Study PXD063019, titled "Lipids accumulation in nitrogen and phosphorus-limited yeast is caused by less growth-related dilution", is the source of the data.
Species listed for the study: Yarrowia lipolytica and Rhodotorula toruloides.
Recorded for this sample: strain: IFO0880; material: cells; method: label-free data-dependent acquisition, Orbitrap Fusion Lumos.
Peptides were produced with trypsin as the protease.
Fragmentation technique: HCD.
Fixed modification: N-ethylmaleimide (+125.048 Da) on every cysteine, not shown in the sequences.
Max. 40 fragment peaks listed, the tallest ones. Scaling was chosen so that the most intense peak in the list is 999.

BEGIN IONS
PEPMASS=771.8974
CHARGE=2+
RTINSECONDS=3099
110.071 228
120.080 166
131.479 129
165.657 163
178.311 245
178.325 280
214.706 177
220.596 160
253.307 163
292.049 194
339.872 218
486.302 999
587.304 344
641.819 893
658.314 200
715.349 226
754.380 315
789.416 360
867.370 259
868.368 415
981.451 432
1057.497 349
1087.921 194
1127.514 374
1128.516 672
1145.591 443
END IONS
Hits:
1. LFHDQISTDPLTR: probable
Modifications: none
Calculated monoisotopic mass: 1541.7838 Da
Mass error: -2.3 ppm
Backbone bonds with an ion: 5 of 12
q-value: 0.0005
Species: Rhodotorula toruloides
Fragment matches: 486.302 = y4 | 789.416 = y7 | 1145.591 = y10 | 641.819 = y11^2 | 715.349 = y12^2 | 754.380 = b6 | 1057.497 = b9 | 110.071 = H immonium | 120.080 = F immonium